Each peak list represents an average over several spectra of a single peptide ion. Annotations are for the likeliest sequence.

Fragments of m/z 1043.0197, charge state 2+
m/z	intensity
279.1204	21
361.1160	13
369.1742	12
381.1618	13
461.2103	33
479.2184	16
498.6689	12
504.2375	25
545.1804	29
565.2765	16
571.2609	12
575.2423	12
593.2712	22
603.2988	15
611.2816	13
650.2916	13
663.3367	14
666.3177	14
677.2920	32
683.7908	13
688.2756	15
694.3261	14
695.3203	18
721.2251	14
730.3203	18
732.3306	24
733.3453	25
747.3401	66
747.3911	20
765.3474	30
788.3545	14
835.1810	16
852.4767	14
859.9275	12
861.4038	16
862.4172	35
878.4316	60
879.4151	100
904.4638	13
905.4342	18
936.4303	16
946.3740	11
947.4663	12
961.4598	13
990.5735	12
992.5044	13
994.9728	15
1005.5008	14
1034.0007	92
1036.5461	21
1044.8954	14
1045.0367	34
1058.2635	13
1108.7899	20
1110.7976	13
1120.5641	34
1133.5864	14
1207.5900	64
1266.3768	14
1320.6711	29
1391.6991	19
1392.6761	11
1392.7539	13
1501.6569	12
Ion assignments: 279.1204: b2, 461.2103: b4-H2O, 479.2184: b4, 504.2375: y4, 565.2765: a5, 575.2423: b5-H2O, 593.2712: b5, 603.2988: y5, 666.3177: a6, 677.2920: b6-NH3, 694.3261: b6, 732.3306: y6, 747.3401: b7-H2O, 765.3474: b7, 861.4038: b8-NH3, 862.4172: y7-NH3, 878.4316: b8, 879.4151: y7, 947.4663: b9-H2O, 992.5044: y8, 1034.0007: p-H2O^2, 1120.5641: y9, 1207.5900: y10, 1320.6711: y11, 1391.6991: y12
Best candidate: FMTVNTAISQLFEVEEAR 0.99
Modified residues: none
Molecular formula: C92H145N23O30S
Calculated mass: 2084.0248 Da
Share of listed intensity explained: 57%
Cleavages seen: 12 of 17
Order not fixed by the main ion series: F1-M2, T3-V4, E15-R18

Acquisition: Sample organism: Zea mays. The technique used to fragment the peptides was CID.